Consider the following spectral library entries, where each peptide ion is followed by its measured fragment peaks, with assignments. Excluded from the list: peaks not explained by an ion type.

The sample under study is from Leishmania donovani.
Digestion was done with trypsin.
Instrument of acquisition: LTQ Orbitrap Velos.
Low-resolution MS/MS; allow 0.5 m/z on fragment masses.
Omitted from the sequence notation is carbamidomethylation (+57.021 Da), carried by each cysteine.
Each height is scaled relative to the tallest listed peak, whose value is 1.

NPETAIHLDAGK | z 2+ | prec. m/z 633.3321
-----
1. 195.01  0.20 b2-17
2. 275.16  0.39 y3
3. 324.23  0.17 b3-17
4. 341.15  0.16 b3
5. 390.23  0.23 y4
6. 425.16  0.18 b4-17
7. 495.14  0.24 b5-18
8. 503.30  0.32 y5
9. 513.23  0.15 b5
10. 640.41  0.42 y6
11. 753.48  0.43 y7
12. 763.36  0.12 b7
13. 824.56  0.70 y8
14. 876.64  0.13 b8
15. 925.50  1.00 y9
16. 991.56  0.38 b9
17. 1054.73  0.12 y10
18. 1062.56  0.26 b10
-----
Posterior probability: 99%

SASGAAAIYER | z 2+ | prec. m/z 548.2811
-----
1. 175.13  0.28 y1
2. 228.15  0.21 b3-18
3. 285.13  0.12 b4-18
4. 356.14  0.39 b5-18
5. 374.26  0.15 b5
6. 427.17  0.27 b6-18
7. 467.24  0.82 y3
8. 498.24  0.41 b7-18
9. 516.37  0.22 b7
10. 580.37  0.66 y4
11. 611.35  0.25 b8-18
12. 629.44  0.25 b8
13. 651.42  0.96 y5
14. 705.39  0.21 y6-17
15. 722.38  1.00 y6
16. 793.41  0.11 y7
17. 850.55  0.30 y8
18. 937.53  0.32 y9
-----
Posterior probability: 99%

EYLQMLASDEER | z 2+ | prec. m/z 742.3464
-----
1. 388.24  0.06 b3-18
2. 406.17  0.08 b3
3. 433.19  0.08 y3
4. 516.19  0.33 b4-18
5. 548.28  0.18 y4
6. 587.27  0.07 y10-18^2+
7. 635.17  0.66 y5
8. 647.29  0.41 b5-18
9. 665.27  0.11 b5
10. 706.26  1.00 y6
11. 761.37  0.10 b6-17
12. 778.48  0.09 b6
13. 819.41  0.55 y7
14. 831.41  0.20 b7-18
15. 849.45  0.21 b7
16. 918.31  0.06 b8-18
17. 936.44  0.07 b8
18. 950.52  0.75 y8
19. 1051.35  0.09 b9
20. 1078.43  0.27 y9
21. 1191.57  0.08 y10
-----
Posterior probability: 99%